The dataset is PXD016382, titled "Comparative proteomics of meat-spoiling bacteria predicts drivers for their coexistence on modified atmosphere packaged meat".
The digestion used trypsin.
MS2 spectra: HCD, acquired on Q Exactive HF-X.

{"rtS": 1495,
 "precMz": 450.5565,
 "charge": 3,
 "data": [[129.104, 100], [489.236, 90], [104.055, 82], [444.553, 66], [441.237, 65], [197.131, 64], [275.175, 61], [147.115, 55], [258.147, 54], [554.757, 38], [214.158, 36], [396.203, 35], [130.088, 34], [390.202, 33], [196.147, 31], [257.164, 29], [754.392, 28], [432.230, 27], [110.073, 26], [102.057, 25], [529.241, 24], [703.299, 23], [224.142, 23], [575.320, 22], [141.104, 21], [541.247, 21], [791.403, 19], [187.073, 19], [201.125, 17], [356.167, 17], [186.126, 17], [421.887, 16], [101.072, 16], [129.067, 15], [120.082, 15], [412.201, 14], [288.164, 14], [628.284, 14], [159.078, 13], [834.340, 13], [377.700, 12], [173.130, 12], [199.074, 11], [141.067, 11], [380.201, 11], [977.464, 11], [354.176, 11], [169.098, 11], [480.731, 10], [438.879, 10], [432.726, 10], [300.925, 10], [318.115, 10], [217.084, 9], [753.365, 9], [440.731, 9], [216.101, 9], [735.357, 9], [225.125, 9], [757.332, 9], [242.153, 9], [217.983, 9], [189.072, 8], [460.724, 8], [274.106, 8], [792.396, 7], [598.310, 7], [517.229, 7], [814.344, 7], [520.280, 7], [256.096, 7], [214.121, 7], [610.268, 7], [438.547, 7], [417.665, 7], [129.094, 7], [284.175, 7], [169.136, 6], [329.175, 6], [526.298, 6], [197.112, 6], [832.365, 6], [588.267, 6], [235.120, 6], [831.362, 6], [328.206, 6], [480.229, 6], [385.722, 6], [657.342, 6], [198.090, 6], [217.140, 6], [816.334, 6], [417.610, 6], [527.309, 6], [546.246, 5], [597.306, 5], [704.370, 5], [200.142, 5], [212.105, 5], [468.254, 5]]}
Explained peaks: y1 +K = 147.115 | y2 +Q = 275.175 | y3 +N[Deamidated] = 390.202 | y5 +GK = 575.320 | y5++ = 288.164 | y6 +E = 704.370 | y7 +S = 791.403 | y7++ = 396.203 | y8++ +E = 460.724 | y9 +G = 977.464 | y9++ = 489.236 | y10++ +M = 554.757 | b2 +QL = 242.153 | b8 = 832.365 | b9++ +K = 480.731 | y1-H2O = 129.104 | y1-NH3 = 130.088 | y2-H2O = 257.164 | y2-NH3 = 258.147 | y9-H2O++ = 480.229 | y10-NH3++ = 546.246 | b2-H2O = 224.142 | b2-NH3 = 225.125 | b3-NH3 = 356.167 | b4-H2O = 412.201 | b5-H2O = 541.247 | b6-H2O = 628.284 | b7-H2O = 757.332 | b8-H2O = 814.344 | b10-H2O++ = 529.241 | a1 = 101.072 | a2 = 214.158 | parent-H2O+++ = 444.553 | int(GE-CO) = 159.078 | int(GK) = 186.126 | int(GE) = 187.073 | int(MG) = 189.072 | int(ES-H2O) = 199.074 | int(ES) = 217.084 | int(GES-H2O) = 256.096 | int(GES) = 274.106 | int(MGE) = 318.115 | immonium E = 102.057 | immonium M = 104.055
Proposed sequence: QLMGESEGKN[Deamidated]QK (prob. 0.99)
Mods: deamidation on N10; Molecular formula: C54H92N16O22S; Precursor mass error: +13.6 ppm; Explained intensity: 62%; Cleavages seen: 10 of 11; Measured neutral mass: 1348.648 Da